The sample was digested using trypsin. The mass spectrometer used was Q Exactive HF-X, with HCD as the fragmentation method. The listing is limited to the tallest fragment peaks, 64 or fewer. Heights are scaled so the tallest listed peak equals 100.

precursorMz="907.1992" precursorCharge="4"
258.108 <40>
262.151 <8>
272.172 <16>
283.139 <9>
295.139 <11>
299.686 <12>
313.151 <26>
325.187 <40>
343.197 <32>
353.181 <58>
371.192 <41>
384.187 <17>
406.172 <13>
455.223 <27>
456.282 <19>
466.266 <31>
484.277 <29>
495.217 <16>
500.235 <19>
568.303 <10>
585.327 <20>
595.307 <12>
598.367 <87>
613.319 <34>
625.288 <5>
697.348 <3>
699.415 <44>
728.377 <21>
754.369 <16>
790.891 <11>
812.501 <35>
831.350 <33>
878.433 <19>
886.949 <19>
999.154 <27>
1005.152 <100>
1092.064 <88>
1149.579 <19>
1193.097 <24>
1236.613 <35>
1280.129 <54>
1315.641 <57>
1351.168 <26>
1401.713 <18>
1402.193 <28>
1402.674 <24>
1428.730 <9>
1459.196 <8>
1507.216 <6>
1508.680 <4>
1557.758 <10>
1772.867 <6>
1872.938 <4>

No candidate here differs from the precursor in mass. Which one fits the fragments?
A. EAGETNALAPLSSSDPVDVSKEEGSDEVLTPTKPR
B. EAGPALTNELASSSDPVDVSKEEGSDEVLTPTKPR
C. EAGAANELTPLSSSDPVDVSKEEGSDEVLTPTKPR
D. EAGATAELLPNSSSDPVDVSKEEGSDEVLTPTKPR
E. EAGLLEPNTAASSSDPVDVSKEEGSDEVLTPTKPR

E, peptide EAGLLEPNTAASSSDPVDVSKEEGSDEVLTPTKPR. b and y ions with a match: 16 for A, 18 for B, 16 for C, 16 for D and 23 for E.

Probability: 0.99
Peaks accounted for: 258.108 (b3); 272.172 (y2); 295.139 (int. PNT-H2O); 299.686 (y5++); 313.151 (int. PNT); 343.197 (a4); 353.181 (b4-H2O); 371.192 (b4); 384.187 (int. PNTA); 455.223 (int. PNTAA); 456.282 (y8++); 466.266 (b5-H2O); 484.277 (b5); 585.327 (a6); 595.307 (b6-H2O); 598.367 (y5); 613.319 (b6); 699.415 (y6); 728.377 (y20+++); 812.501 (y7); 878.433 (y16-NH3++); 886.949 (y16++); 1005.152 (y29+++); 1092.064 (y20++); 1149.579 (y21++); 1193.097 (y22++); 1236.613 (y23++); 1280.129 (y24++); 1315.641 (y25++); 1351.168 (y26++); 1428.730 (y13); 1507.216 (y29++); 1557.758 (y14)